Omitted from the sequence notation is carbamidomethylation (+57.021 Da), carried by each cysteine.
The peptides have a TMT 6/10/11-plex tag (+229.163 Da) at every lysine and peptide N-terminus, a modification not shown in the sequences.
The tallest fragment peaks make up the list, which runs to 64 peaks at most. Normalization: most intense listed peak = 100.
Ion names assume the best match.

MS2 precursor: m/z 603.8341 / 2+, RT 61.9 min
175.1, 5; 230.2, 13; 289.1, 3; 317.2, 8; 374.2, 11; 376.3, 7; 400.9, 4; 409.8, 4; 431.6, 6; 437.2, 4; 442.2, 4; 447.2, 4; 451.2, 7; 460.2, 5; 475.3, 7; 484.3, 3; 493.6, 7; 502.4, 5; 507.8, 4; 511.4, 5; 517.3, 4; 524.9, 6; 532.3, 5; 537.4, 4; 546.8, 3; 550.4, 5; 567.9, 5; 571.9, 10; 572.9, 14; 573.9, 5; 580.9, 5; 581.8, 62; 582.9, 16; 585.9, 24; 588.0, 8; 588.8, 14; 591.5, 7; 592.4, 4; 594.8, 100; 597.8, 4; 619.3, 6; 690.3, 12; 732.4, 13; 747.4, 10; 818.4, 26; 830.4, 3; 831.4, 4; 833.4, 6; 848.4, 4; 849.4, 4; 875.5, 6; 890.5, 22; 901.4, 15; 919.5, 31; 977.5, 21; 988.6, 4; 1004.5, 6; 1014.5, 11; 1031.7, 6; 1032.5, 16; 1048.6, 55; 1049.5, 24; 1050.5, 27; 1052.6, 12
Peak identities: {"594.8": "precursor-H2O++", "919.5": "b9", "818.4": "b8", "890.5": "y10", "1032.5": "b10", "901.4": "b9-H2O", "732.4": "y8", "690.3": "b6", "1014.5": "b10-H2O", "374.2": "b2", "747.4": "b7", "317.2": "b1", "475.3": "b3", "833.4": "y9", "619.3": "b5", "1004.5": "a10", "460.2": "y4", "175.1": "y1", "532.3": "b4", "517.3": "y5", "447.2": "a3"}
Proposed peptide: SGTGSAGATIR
ID confidence: 0.99
PTMs: only the fixed ones
Formula: C46[13C]4H88N15[15N]O18
Intensity explained: 42%
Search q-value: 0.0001
Protein match: Phosphoglucomutase-1 (Pgm1, P38652)
Residues: 505-515
Measured neutral mass: 1205.654 Da
Termini: one end was not made by the enzyme
Residues whose order the peaks leave open: none

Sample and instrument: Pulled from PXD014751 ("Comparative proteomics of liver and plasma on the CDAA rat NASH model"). Organism(s): Rattus norvegicus. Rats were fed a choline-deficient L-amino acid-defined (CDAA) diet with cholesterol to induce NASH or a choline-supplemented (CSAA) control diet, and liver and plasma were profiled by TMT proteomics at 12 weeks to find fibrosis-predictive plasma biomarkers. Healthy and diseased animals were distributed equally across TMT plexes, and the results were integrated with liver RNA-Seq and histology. Recorded for this sample: strain: Han Wistar (RjHan:WI); time: 12 weeks on diet; diet: CDAA and CSAA animals mixed in one TMT plex. Protein digestion was performed with trypsin. Data were collected with CID fragmentation on Orbitrap Fusion Lumos. MS2 resolution: low (0.5 m/z tolerance).